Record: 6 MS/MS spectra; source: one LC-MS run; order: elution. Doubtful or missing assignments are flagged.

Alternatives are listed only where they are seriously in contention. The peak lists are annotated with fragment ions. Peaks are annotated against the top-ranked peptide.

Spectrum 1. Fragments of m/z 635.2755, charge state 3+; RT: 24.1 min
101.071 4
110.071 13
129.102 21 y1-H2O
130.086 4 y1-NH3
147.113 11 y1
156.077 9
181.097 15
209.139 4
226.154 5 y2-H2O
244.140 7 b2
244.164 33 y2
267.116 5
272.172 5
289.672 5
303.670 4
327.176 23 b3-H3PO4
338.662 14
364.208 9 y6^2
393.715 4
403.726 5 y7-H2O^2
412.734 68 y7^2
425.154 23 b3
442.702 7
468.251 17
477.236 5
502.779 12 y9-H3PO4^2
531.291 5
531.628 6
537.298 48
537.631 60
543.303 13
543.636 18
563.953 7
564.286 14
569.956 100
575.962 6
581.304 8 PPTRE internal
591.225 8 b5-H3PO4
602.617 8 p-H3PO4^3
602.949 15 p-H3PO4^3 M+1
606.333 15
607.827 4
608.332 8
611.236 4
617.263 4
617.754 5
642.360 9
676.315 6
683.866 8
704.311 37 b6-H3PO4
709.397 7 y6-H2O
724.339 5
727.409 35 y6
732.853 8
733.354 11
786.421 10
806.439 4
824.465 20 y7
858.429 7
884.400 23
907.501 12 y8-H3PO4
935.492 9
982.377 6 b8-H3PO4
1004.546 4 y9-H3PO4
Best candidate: SRT(+79.97)PS(+79.97)LPT(+79.97)PPTREPK
Match confidence: 95%
Precursor mass error: +0.2 ppm; Bond coverage: 6 of 14; Taxon: Homo sapiens; Residues whose order the peaks leave open: S1-R2, P4-T8, P10-E13

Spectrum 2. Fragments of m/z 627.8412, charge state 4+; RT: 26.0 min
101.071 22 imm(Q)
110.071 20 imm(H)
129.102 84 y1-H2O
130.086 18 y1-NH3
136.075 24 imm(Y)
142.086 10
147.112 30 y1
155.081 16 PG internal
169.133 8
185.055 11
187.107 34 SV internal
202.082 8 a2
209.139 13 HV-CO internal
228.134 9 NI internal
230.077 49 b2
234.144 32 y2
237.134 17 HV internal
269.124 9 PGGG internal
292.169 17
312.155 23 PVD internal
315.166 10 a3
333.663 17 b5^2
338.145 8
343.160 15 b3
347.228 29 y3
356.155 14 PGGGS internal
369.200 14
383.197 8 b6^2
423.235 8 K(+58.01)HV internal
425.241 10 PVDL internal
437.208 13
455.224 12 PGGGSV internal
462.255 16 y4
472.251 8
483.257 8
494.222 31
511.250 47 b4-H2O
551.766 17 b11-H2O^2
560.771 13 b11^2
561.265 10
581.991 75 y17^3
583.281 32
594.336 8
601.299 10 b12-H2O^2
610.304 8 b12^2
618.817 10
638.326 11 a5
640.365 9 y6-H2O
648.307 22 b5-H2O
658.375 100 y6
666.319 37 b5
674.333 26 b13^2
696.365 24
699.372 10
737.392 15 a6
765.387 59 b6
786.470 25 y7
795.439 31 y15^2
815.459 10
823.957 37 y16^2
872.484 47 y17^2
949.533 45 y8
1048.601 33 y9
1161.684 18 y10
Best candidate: DNIK(+58.01)HVPGGGSVQIVYKPVDLSK
Match confidence: 75%

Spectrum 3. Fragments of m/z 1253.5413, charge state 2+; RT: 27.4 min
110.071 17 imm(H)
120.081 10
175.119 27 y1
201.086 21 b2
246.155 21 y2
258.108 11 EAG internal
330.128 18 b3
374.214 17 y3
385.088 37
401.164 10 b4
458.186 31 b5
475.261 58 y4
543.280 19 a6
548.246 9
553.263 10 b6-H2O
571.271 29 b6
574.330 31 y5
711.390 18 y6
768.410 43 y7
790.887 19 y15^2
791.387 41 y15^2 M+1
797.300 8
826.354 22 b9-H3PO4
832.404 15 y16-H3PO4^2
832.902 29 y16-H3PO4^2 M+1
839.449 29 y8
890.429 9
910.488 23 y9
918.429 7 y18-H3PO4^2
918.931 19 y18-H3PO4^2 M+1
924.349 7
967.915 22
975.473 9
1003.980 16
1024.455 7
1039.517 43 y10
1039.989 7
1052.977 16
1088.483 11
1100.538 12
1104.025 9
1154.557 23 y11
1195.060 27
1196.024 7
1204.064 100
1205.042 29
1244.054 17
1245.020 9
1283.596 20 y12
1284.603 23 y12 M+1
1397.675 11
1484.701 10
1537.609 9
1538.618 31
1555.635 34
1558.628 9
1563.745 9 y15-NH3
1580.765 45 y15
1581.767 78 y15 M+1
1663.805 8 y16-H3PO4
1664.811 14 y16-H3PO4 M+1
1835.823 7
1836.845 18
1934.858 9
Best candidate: AEEAGIGDT(+79.97)PSLEDEAAGHVTQAR picked at isotope +2
Match confidence: 90%
Bond coverage: 18 of 23; Residues whose order the peaks leave open: A1-E2, G7-T9, P10-L12

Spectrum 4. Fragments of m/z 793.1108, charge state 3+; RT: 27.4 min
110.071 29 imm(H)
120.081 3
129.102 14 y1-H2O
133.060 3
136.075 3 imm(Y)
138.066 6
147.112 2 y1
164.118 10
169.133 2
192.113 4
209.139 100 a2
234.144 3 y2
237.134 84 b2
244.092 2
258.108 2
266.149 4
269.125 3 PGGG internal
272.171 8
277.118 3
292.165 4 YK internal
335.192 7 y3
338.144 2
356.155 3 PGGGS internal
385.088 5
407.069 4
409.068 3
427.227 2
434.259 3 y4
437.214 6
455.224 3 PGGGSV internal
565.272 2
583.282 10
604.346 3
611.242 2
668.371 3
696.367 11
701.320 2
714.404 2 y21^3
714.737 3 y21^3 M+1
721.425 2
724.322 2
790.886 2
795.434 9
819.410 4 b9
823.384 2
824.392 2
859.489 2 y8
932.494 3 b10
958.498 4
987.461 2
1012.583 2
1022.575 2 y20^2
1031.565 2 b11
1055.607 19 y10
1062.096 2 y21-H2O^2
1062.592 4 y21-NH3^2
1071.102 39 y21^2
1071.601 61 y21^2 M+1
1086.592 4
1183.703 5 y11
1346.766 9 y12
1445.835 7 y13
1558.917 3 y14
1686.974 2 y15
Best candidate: HVPGGGSVQIVYKPVDLS(-18.01)KVTSK
Match confidence: 45%
Alternatives: HVPGGGSVQIVYKPVD(-18.01)LSKVTSK (prob. 40%)
Positional isomers that this scan does not fully resolve.
Taxon: Homo sapiens

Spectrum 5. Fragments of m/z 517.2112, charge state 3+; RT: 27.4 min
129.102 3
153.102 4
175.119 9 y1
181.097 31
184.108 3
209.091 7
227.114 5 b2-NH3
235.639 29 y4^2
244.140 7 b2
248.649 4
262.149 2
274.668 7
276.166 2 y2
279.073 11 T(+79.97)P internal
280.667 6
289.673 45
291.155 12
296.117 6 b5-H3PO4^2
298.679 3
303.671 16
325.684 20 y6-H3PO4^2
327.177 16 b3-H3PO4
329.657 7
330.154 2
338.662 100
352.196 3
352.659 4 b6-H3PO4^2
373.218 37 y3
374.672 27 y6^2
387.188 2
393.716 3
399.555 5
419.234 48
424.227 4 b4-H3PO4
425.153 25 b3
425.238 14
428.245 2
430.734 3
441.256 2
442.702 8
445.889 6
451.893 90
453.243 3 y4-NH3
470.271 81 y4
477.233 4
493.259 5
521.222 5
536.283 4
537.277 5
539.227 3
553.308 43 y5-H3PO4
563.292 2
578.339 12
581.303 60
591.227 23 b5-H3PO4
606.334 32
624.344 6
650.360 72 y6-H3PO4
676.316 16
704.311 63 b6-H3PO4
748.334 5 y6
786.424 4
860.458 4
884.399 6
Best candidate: SRT(+79.97)PS(+79.97)LPT(+79.97)PPTR
Match confidence: 98%
Precursor mass error: -1.4 ppm; Bond coverage: 7 of 11; Taxon: Homo sapiens; Residues whose order the peaks leave open: S1-R2, P4-L6, P7-T8

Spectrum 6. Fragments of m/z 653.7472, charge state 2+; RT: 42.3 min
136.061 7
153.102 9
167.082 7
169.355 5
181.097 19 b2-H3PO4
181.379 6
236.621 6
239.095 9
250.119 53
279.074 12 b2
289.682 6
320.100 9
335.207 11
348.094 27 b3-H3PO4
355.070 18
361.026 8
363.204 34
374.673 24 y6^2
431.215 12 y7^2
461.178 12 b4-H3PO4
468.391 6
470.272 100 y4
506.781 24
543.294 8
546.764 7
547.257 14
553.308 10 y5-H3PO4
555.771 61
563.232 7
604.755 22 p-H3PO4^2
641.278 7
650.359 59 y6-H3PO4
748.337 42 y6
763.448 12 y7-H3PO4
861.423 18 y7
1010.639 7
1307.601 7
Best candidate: T(+79.97)PS(+79.97)LPT(+79.97)PPTR
Match confidence: 98%
Precursor mass error: -0.8 ppm; Bond coverage: 4 of 9; Taxon: Homo sapiens; Residues whose order the peaks leave open: T1-P2, P5-T6, P7-R10

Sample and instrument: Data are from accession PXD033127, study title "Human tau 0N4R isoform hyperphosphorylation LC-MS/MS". Sample origin: Homo sapiens. Recorded for this sample: material: recombinant tau 0N4R protein; genotype: wild type tau; treatment: PKA then SAPK4 phosphorylation. Proteolytic enzyme: trypsin. Data were collected on Q Exactive.